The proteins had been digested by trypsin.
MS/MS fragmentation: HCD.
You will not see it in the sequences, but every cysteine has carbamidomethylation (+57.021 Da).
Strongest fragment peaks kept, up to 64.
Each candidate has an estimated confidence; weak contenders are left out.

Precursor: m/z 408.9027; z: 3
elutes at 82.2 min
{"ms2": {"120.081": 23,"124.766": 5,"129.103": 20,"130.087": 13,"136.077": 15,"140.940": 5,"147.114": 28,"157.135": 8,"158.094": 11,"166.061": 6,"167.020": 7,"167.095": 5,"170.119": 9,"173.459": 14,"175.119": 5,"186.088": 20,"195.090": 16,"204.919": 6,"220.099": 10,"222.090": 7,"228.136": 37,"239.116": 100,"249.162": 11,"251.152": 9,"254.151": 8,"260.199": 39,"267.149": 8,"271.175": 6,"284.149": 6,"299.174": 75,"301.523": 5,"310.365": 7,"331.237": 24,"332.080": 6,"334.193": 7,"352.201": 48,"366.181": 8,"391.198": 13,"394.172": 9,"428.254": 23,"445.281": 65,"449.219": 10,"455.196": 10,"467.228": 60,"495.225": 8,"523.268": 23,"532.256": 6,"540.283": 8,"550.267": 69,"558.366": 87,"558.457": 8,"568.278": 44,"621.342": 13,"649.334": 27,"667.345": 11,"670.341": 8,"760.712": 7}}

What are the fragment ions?
239.116 is b(2), 558.366 is y(5), 299.174 is int. INA, 550.267 is b(5)-H2O, 445.281 is y(4), 467.228 is b(4), 352.201 is b(3), 568.278 is b(5), 260.199 is y(2), 228.136 is int. IN, 147.114 is y(1), 649.334 is b(6)-H2O, 331.237 is y(3), 428.254 is y(4)-NH3, 129.103 is y(1)-H2O, 186.088 is int. NA, 130.087 is y(1)-NH3, 158.094 is int. NA-CO, 667.345 is b(6), 449.219 is b(4)-H2O, 251.152 is int. HI, 366.181 is int. HID, 540.283 is a(5), 334.193 is b(3)-H2O, 271.175 is y(5)-NH3^2

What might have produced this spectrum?
  THIDTVINALK (firm, 99%)